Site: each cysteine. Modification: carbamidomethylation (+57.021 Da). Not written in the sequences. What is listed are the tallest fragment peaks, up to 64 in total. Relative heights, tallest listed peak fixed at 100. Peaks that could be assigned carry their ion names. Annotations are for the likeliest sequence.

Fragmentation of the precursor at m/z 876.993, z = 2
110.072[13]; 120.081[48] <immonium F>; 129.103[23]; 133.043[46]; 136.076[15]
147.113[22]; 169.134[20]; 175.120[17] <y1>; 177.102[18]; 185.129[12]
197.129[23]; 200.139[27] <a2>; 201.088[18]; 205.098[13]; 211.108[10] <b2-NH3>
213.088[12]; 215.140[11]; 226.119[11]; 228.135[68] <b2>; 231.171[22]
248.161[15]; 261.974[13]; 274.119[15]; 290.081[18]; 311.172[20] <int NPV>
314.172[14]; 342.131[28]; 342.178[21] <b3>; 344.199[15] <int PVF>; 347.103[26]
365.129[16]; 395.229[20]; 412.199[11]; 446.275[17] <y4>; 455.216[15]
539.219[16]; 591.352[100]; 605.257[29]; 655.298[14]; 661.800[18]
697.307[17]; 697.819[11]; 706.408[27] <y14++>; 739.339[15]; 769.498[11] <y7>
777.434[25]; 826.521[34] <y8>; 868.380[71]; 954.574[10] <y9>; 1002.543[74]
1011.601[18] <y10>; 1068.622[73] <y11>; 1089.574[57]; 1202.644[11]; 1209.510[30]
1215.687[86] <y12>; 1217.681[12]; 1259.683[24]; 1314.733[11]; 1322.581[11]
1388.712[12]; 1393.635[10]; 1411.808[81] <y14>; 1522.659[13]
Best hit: NLNPVFGGQGPLLTGLR [firm]
PTMs: none; Chemical formula: C79H129N23O22; Monoisotopic mass: 1751.9683 Da; Matched intensity: 36%; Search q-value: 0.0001; From protein: Ubiquitin carboxyl-terminal hydrolase 8 isoform X1 (usp8, A0AC58HW33); Position in protein: 722-738; Order not shown by the fragments: N1-L2, P4-V5, P11-L13, T14-L16
Probable second peptide in the scan: GFCEGLSPQWPVFTK [z=2] - y1 147.113, b2 205.098, y2 248.161, b3 365.129, y3 395.229, y5 591.352, y6 777.434, y8 1002.543, y9 1089.574, y11 1259.683

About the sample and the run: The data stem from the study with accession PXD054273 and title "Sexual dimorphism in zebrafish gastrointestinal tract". Sample organism: Danio rerio. Conditions of this sample: material: gastrointestinal tract. The proteins underwent trypsin digestion. Instrument = Q Exactive HF; fragmentation = HCD.